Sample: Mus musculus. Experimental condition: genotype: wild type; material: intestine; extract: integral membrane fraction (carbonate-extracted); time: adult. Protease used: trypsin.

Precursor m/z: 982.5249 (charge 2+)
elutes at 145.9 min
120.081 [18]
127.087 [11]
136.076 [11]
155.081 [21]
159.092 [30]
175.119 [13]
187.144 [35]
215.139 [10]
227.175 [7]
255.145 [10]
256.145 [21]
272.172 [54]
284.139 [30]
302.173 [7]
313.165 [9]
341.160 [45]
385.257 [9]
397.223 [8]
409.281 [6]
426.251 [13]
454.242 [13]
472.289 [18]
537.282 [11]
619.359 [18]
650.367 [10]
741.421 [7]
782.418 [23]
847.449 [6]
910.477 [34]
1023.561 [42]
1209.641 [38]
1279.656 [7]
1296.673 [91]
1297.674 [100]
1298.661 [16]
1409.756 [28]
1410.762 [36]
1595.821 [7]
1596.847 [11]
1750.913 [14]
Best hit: TIGPWLSWLQYFSIPR, secure, 99%
Formula: C97H138N22O22; Calculated monoisotopic mass: 1963.0356 Da; Bond coverage: 12 of 15; Source protein: Broad substrate specificity ATP-binding cassette transporter ABCG2 (Abcg2, Q7TMS5)
Peak annotations: 120.081 F immonium; 127.087 internal GP-CO; 136.076 Y immonium; 155.081 internal GP; 159.092 W immonium; 175.119 y(1); 187.144 a(2); 215.139 b(2); 255.145 y(2)-NH3; 256.145 internal PW-CO; 272.172 y(2); 284.139 internal PW; 341.160 internal GPW; 385.257 y(3); 397.223 internal PWL; 454.242 internal IGPW; 472.289 y(4); 537.282 b(5)-H2O; 619.359 y(5); 650.367 b(6)-H2O; 782.418 y(6); 910.477 y(7); 1023.561 y(8); 1209.641 y(9); 1279.656 y(10)-NH3; 1296.673 y(10); 1297.674 y(10) isotope; 1409.756 y(11); 1410.762 y(11) isotope